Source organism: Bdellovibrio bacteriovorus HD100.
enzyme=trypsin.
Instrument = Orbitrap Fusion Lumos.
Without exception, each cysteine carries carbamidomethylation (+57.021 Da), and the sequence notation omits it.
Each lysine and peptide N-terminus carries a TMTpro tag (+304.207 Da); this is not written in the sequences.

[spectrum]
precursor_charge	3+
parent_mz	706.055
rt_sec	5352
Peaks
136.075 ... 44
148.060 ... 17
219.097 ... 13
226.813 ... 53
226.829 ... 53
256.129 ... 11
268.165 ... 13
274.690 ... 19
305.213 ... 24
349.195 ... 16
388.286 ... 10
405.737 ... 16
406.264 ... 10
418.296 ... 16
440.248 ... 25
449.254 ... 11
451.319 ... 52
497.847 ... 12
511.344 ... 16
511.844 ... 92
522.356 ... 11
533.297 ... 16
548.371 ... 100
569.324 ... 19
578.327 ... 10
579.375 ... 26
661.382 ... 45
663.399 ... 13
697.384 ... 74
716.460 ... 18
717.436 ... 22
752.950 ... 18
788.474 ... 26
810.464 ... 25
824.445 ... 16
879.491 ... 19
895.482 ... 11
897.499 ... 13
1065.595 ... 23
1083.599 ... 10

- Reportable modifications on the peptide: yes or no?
  Nope.

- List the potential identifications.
  * TYQISVSLIPVASYAAE (0.99)

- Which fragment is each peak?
  148.060 = y1, 219.097 = y2, 406.264 = b1, 569.324 = b2, 697.384 = b3, 810.464 = b4, 897.499 = b5, 1083.599 = b7, 879.491 = b5-18, 1065.595 = b7-18, 268.165 = internal PVA, 136.075 = imm. Y, 305.213 = intact tag

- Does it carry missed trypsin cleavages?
  Missed cleavages: none.

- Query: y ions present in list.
  y1 and y2.